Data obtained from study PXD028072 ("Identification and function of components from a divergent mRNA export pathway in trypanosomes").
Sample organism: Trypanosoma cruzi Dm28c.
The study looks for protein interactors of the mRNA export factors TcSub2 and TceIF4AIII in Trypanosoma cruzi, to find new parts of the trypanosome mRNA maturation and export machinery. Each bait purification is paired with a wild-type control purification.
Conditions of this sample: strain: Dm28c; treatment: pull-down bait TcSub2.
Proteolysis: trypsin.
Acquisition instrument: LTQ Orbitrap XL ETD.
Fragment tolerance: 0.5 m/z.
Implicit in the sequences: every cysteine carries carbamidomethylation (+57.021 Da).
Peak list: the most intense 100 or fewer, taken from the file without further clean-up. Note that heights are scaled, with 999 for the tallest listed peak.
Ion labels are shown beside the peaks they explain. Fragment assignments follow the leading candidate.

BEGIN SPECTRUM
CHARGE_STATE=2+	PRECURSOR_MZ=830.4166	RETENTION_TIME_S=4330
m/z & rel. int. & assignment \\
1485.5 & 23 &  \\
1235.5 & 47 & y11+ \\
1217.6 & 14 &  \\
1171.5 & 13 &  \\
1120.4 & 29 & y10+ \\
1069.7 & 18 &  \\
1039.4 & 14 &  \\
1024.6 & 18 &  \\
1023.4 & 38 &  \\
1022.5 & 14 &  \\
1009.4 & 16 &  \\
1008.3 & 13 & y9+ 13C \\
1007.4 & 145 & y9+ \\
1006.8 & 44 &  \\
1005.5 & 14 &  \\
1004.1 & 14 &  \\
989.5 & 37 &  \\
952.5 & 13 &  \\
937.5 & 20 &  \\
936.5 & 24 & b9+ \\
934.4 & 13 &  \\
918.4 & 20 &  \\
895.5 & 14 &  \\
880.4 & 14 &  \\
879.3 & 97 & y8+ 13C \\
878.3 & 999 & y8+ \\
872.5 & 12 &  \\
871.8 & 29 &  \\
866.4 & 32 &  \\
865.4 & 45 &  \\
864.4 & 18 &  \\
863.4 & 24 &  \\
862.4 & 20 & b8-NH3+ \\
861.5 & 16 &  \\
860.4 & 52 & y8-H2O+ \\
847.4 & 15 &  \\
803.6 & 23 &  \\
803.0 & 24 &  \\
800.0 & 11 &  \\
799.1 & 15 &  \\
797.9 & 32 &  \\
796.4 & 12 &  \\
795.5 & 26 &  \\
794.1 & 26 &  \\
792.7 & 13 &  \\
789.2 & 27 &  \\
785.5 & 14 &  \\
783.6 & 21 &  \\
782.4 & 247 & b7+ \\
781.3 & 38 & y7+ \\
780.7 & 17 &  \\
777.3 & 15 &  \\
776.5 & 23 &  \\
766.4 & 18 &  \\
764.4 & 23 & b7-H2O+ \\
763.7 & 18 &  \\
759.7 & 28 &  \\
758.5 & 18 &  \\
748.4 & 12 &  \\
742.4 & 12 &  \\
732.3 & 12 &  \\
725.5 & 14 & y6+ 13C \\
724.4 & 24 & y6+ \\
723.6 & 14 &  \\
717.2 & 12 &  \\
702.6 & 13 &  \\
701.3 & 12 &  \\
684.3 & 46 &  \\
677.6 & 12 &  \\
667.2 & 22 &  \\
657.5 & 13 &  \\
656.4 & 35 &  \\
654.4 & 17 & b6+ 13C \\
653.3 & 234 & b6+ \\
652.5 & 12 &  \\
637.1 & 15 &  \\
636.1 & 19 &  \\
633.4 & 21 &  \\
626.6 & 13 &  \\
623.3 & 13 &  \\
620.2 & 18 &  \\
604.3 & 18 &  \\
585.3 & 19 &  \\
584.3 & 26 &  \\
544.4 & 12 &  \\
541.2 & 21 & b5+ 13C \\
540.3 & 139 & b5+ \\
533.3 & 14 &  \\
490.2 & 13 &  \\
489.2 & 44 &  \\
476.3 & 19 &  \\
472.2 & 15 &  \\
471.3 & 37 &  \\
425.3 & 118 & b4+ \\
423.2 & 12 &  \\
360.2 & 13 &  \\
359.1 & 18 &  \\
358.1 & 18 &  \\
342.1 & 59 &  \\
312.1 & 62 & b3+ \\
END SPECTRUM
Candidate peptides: {"[+27.9949]-AVLIDLEPGTM[+15.9949]DSVR": "90%"}
Modifications: formylation on the N-terminus and oxidation on M11 | Precursor mass error: +0.1 ppm | Cleavages seen: 7 of 14